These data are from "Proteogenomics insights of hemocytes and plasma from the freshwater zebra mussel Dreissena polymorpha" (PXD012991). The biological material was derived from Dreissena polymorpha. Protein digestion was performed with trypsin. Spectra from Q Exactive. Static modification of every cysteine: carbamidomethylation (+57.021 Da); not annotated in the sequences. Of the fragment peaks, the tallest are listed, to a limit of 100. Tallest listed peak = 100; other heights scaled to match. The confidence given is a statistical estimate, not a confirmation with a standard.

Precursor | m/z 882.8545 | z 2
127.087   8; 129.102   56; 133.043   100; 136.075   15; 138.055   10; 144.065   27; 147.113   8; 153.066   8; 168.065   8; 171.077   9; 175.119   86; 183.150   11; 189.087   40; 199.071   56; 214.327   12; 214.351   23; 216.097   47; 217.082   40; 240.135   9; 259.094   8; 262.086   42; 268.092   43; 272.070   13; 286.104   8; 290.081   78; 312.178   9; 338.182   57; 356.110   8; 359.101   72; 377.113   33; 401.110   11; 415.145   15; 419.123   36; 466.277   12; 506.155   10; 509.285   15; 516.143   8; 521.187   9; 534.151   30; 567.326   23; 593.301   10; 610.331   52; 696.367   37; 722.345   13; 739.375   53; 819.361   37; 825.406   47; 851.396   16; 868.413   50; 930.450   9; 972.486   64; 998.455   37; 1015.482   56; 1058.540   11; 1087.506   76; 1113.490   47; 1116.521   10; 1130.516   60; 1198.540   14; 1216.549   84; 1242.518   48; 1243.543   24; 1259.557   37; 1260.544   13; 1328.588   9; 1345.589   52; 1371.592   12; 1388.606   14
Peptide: DTCEEDFEETK(carb)YR [high]
Matched intensity: 59%
Bonds covered: 11 of 12
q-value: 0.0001
Protein: Uncharacterized protein (DPMN_121836, A0A9D4GNJ1)
Residues: 344-356
Peak identities:
imm C(cam)	133.043
y1	175.119
CE internal	290.081
b3-H2O	359.101
y8	1130.516
y2	338.182
y7	1015.482
b2-H2O	199.071
y5	739.375
y4	610.331
y6	868.413
y9-NH3	1242.518
y8-NH3	1113.490
TC internal	262.086
b2	217.082
a2	189.087
y9	1259.557
y7-NH3	998.455
CEE internal	419.123
b3	377.113
CEED internal	534.151
y6-NH3	851.396
imm Y	136.075
y3	509.285
y10	1388.606
CE-H2O internal	272.070
y5-NH3	722.345
CEE-H2O internal	401.110
b4	506.155
y4-NH3	593.301
EEDF internal	521.187
EE internal	259.094